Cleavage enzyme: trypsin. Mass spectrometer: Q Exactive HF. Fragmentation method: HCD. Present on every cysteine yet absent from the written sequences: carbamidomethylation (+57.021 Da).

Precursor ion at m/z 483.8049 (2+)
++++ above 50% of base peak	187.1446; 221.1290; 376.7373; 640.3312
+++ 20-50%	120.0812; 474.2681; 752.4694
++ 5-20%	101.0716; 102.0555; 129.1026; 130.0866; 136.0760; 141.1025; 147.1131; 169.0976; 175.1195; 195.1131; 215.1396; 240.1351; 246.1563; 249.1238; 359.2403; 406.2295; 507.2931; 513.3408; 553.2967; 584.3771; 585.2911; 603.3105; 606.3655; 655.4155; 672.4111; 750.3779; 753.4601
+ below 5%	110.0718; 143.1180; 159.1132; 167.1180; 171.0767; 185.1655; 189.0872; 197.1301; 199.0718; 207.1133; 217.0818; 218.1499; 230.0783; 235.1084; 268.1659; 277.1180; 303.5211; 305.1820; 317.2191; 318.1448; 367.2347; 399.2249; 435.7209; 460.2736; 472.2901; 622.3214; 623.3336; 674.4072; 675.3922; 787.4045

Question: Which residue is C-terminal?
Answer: Lysine (K)

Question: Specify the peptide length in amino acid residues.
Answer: Residues: 10.

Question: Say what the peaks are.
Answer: y1 = 147.1131, y3 = 317.2191, y5 = 513.3408, y6 = 584.3771, y7 = 655.4155, y8 = 752.4694, y8^2 = 376.7373, b2 = 215.1396, y1-H2O = 129.1026, y1-NH3 = 130.0866, b2-H2O = 197.1301, a2 = 187.1446, int PAA = 240.1351, int APV = 268.1659, int PVAV = 367.2347, int PAAPVA = 507.2931

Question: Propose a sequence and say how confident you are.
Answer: TLPAAPVAVK
Estimated probability: 99%